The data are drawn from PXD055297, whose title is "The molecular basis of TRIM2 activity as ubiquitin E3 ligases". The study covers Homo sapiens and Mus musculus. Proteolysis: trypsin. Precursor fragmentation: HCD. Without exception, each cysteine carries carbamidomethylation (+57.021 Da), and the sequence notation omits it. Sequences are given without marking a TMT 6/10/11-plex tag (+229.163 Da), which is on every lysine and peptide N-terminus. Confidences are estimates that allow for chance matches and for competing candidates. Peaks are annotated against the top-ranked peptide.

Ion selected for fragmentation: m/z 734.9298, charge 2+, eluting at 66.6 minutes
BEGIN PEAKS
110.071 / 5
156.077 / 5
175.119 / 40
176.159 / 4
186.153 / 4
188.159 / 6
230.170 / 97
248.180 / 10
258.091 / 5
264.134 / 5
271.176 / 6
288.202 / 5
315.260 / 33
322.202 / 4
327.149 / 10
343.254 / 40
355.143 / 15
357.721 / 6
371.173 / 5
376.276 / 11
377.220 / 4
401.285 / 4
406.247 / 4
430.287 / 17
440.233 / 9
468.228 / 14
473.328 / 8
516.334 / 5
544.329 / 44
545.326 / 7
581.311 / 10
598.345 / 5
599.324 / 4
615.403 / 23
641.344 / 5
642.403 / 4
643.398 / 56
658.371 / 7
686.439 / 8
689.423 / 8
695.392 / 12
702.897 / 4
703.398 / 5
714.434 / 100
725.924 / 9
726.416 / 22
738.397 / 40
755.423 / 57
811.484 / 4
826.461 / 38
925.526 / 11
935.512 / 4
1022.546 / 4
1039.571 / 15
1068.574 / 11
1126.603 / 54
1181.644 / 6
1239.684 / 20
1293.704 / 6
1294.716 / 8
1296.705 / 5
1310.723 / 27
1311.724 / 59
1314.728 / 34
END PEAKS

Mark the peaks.
175.119 = y1, 288.202 = y2, 401.285 = y3, 658.371 = y5, 755.423 = y6, 826.461 = y7, 925.526 = y8, 1039.571 = y9, 1126.603 = y10, 343.254 = b1, 430.287 = b2, 544.329 = b3, 643.398 = b4, 714.434 = b5, 811.484 = b6, 1068.574 = b8, 1181.644 = b9, 271.176 = y2-NH3, 641.344 = y5-NH3, 738.397 = y6-NH3, 1022.546 = y9-NH3, 315.260 = a1, 516.334 = a3, 615.403 = a4, 686.439 = a5, 725.924 = prec-H2O^2, 726.416 = prec-NH3^2, 258.091 = int PC, 355.143 = int PPC, 371.173 = int PCI, 468.228 = int PPCI, 581.311 = int PPCIL, 230.170 = tag ion

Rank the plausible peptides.
LSNVAPPCILR (99%)

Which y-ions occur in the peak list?
y1, y2, y3, y5, y6, y7, y8, y9 and y10.

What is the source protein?
Microtubule-associated protein RP/EB family member 3 (MAPRE3, Q9UPY8, Homo sapiens), residues 175 to 185 (shared; other genes: 1).